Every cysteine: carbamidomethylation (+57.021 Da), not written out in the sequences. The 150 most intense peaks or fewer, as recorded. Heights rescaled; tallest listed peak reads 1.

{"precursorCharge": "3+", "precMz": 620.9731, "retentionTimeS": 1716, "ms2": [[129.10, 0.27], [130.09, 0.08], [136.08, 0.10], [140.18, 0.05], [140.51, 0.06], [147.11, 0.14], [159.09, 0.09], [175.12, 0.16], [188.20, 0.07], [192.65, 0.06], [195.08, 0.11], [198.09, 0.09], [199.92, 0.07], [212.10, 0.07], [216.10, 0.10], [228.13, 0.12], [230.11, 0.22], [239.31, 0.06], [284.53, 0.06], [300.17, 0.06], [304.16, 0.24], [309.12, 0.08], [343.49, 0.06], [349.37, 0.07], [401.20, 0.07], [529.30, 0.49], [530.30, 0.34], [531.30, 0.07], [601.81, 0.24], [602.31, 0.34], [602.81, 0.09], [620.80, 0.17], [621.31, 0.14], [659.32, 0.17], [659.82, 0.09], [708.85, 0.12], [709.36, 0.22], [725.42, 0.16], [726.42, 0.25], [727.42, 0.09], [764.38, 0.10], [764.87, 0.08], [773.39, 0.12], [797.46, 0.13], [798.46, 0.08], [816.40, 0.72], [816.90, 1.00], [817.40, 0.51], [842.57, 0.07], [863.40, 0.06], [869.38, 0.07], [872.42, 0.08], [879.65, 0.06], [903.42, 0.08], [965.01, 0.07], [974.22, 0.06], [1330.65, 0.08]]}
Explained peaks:
  175.12 y(1)
  212.10 b(2)-H2O
  230.11 b(2)
  304.16 y(2)
  601.81 y(10)++
  602.31 y(10)++ 13C
  602.81 y(10)++ 13C2
  659.32 y(11)++
  659.82 y(11)++ 13C
  708.85 y(12)++
  764.38 y(13)-NH3++
  816.40 y(14)++
  816.90 y(14)++ 13C
  817.40 y(14)++ 13C2
Putative peptide: TQSQVDGERQSVLEER (high, 90%)
PTMs: none; Molecular formula: C74H125N25O31; Matched intensity: 46%; Bonds covered: 6 of 15; Observed mass: 1859.897 Da; Residues the ladder does not order: T1-Q2, S3-Q4, G7-E14

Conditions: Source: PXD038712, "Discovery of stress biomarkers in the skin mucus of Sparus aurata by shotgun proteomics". Sampled organism(s): Sparus aurata. Experimental condition: material: skin mucus; treatment: hypoxia. Protease: trypsin. Instrument = Q Exactive.